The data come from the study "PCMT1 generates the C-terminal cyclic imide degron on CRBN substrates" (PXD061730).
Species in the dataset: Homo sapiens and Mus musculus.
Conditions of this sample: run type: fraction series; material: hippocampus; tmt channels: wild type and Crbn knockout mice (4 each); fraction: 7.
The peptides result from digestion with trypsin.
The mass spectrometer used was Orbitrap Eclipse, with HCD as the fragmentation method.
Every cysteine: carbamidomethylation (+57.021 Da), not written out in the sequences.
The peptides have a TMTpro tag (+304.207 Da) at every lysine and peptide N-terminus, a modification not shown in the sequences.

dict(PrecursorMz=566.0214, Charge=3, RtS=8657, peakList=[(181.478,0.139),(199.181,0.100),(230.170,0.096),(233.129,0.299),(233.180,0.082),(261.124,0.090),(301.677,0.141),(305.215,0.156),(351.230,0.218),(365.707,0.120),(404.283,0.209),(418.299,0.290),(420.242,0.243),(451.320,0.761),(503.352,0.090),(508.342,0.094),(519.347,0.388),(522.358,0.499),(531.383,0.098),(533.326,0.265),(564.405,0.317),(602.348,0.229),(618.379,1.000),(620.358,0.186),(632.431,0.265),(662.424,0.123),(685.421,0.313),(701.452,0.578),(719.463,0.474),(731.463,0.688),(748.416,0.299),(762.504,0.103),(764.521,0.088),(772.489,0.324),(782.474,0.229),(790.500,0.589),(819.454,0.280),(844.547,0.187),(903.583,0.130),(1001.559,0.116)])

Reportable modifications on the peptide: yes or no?
Modifications to report: none.

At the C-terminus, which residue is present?
Lysine, written K.

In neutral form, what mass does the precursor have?
Using (m/z − 1.00728) × 3, the mass is 1695.042 Da.

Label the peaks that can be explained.
451.320 = y1 | 564.405 = y2 | 764.521 = y4 | 420.242 = b1 | 533.326 = b2 | 620.358 = b3 | 748.416 = b4 | 819.454 = b5 | 602.348 = b3-H2O | 1001.559 = b7-H2O | 305.215 = tag ion

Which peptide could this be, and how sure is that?
DLSQALSLIK (confidence 0.99)

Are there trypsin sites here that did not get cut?
None.

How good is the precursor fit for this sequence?
The calculated m/z comes out at 566.0215, for an error of -0.2 ppm.

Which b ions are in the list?
b1, b2, b3, b4 and b5.